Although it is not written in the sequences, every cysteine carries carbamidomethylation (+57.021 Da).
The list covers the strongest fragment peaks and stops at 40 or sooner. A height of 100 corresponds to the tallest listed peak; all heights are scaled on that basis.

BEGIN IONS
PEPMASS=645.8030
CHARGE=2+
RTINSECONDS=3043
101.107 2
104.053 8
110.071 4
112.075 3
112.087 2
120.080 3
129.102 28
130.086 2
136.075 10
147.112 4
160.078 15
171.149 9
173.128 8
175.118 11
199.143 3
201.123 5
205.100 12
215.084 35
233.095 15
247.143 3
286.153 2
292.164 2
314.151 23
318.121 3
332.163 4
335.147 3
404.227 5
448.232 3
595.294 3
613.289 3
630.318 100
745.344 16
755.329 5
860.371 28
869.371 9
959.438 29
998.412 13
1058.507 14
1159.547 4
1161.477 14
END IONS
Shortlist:
1) MTVVDDPETQR [99%]
Formula: C52H87N15O21S
Calculated mass: 1289.5922 Da
Error: -0.6 ppm
Matched intensity: 74%
From protein: LIM and SH3 domain protein Lasp,LIM zinc-binding domain-containing Nebulette,LIM and SH3 domain protein 1 (MEDL_34503, A0A8S3SQT2)
Position in protein: 98-108
Measured neutral mass: 1289.591 Da
Order taken from the database: P7-E8, T9-Q10
Peak labels: M immonium = 104.053, R-NH3 immonium = 112.087, int VV-CO = 171.149, int TV-CO = 173.128, y1 = 175.118, int VV = 199.143, int TV = 201.123, a2 = 205.100, b2-H2O = 215.084, b2 = 233.095, y2-NH3 = 286.153, b3-H2O = 314.151, b3 = 332.163, y3 = 404.227, y5-NH3 = 613.289, y5 = 630.318, y6 = 745.344, y7 = 860.371, b8-H2O = 869.371, y8 = 959.438, y9 = 1058.507, y10 = 1159.547

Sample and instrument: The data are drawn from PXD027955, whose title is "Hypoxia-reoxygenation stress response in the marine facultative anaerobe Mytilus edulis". Species of origin: Mytilus edulis. Sample details: material: digestive gland mitochondria; extract: phosphoprotein enrichment; treatment: normoxic control. Protease for the digest: trypsin. Measurements were performed with Q Exactive as the instrument.